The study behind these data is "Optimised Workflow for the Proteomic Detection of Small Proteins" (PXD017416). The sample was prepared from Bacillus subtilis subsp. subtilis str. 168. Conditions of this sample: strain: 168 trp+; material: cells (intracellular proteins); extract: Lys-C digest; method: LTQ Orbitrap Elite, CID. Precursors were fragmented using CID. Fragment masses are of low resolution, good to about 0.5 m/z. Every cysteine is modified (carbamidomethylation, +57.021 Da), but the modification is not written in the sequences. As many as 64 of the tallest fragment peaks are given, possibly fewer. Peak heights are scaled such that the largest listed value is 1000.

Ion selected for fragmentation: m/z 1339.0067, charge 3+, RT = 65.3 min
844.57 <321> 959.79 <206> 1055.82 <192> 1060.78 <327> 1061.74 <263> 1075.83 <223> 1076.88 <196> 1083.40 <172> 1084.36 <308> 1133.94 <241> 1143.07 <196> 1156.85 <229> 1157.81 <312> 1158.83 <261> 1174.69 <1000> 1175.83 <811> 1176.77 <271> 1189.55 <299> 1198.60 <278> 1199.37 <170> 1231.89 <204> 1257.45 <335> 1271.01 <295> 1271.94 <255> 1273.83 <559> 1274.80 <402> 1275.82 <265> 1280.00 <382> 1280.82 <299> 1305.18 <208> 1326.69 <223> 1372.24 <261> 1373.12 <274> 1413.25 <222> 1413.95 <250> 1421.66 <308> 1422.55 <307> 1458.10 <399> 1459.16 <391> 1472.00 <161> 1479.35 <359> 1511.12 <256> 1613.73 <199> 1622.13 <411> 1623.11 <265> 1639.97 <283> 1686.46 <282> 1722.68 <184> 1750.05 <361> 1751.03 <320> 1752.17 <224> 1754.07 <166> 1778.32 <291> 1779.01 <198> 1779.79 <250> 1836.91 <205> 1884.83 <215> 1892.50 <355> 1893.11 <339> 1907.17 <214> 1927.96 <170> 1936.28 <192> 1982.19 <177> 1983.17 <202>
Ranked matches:
  VIGVGGGGNNAVNRMIEN[+0.9840]EVQGVEYIAVNTDAQALNLSK - 20%
  VIGVGGGGN[+0.9840]NAVNRMIENEVQGVEYIAVNTDAQALNLSK - 15%
  VIGVGGGGNNAVNRMIENEVQ[+0.9840]GVEYIAVNTDAQALNLSK - 15%
  VIGVGGGGNN[+0.9840]AVNRMIENEVQGVEYIAVNTDAQALNLSK - 15%
  other - 35%
The doubt is over which residue is modified.
Annotation under the best match: 1174.69 y11; 1175.83 y11 isotope; 1273.83 y12; 1622.13 b32^2+; 1274.80 y12 isotope; 1458.10 y14; 1459.16 y14 isotope; 1280.00 b25^2+; 1750.05 y16; 1060.78 y10; 844.57 y8; 1751.03 y16 isotope; 1084.36 b22^2+; 1421.66 b28^2+; 1189.55 y22^2+ or b24-H2O^2+; 1778.32 b35^2+; 1061.74 y10 isotope; 1511.12 y27^2+; 1133.94 b23^2+; 959.79 y9; 1983.17 b20 isotope; 1055.82 b21^2+; 1982.19 b20; 1754.07 b18